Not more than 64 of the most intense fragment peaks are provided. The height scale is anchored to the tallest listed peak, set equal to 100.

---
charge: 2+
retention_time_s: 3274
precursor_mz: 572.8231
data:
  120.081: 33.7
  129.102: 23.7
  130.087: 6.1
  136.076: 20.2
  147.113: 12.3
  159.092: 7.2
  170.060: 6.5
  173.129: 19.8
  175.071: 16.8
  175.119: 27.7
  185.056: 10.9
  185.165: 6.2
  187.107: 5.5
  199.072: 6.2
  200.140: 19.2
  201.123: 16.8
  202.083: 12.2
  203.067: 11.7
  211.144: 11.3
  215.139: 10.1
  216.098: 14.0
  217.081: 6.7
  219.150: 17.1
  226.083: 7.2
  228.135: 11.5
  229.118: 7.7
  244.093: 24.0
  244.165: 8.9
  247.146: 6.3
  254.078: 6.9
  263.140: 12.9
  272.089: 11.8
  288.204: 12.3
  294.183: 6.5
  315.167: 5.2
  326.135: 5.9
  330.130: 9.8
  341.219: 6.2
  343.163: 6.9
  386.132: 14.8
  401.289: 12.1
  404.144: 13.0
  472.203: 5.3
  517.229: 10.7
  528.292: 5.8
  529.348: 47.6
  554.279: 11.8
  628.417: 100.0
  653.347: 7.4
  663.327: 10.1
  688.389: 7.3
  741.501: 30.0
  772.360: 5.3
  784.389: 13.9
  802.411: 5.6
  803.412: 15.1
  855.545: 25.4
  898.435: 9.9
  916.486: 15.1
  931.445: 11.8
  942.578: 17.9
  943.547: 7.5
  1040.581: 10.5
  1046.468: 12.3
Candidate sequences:
1. DSSNIVQLIR [99%]
Mods: none; Bonds covered: 8 of 9; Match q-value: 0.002; Cleavage: one end was not made by the enzyme; Order not shown by the fragments: D1-S2
Peak labels: 175.071 a2, 175.119 y1, 185.056 b2-18, 200.140 NI-28 internal, 202.083 SN internal, 203.067 b2, 228.135 NI internal, 272.089 b3-18, 288.204 y2, 315.167 SNI internal, 341.219 IVQ internal, 386.132 b4-18, 401.289 y3, 404.144 b4, 517.229 b5, 529.348 y4, 628.417 y5, 741.501 y6, 855.545 y7, 942.578 y8

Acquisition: Digestion: trypsin. Acquisition instrument: Orbitrap Fusion Lumos.